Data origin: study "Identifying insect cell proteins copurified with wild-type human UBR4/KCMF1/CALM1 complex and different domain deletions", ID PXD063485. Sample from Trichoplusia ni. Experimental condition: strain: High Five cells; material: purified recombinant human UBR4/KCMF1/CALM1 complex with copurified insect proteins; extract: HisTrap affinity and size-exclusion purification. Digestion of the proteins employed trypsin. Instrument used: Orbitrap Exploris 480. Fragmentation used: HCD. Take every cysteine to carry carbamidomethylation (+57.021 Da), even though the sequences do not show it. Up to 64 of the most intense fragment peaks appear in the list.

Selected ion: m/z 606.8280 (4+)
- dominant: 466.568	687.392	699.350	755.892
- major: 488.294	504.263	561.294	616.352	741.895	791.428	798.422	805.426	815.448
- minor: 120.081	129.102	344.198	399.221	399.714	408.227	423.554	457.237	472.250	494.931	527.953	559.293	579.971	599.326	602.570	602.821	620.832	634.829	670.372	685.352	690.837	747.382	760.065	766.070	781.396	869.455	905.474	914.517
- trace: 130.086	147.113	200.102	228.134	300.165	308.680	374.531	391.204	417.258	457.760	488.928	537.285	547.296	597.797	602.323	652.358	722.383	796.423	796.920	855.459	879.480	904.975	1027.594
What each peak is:
* 147.113 = y1
* 417.258 = y3
* 488.294 = y4
* 616.352 = y5
* 308.680 = y5^2
* 687.392 = y6
* 344.198 = y6^2
* 815.448 = y7
* 408.227 = y7^2
* 914.517 = y8
* 457.760 = y8^2
* 1027.594 = y9
* 652.358 = y11^2
* 472.250 = b4
* 561.294 = b9^2
* 374.531 = b9^3
* 634.829 = b10^2
* 423.554 = b10^3
* 699.350 = b11^2
* 466.568 = b11^3
* 755.892 = b12^2
* 504.263 = b12^3
* 805.426 = b13^2
* 537.285 = b13^3
* 869.455 = b14^2
* 579.971 = b14^3
* 904.975 = b15^2
* 760.065 = b19^3
* 129.102 = y1-H2O
* 130.086 = y1-NH3
* 599.326 = y5-NH3
* 300.165 = y5-NH3^2
* 798.422 = y7-NH3
* 399.714 = y7-NH3^2
* 690.837 = b11-NH3^2
* 747.382 = b12-NH3^2
* 796.423 = b13-H2O^2
* 602.323 = prec-H2O^4
* 602.570 = prec-NH3^4
* 200.102 = int QA
* 228.134 = int VQ
* 120.081 = imm(F)
* 602.821 = prec-NH3^4 isotope
* 796.920 = b13-H2O^2 isotope
* 905.474 = b15^2 isotope
Ranking:
1. LRSDNERLHFELVQAQARNK (confidence 0.99)
Theoretical neutral mass: 2423.2782 Da | Precursor error: +1.9 ppm | Share of listed intensity explained: 85% | Bond coverage: 11 of 19 | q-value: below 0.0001 | Taxon: Trichoplusia ni | Precursor neutral mass: 2423.283 Da | Order not shown by the fragments: L1-D4, N5-H9, R18-N19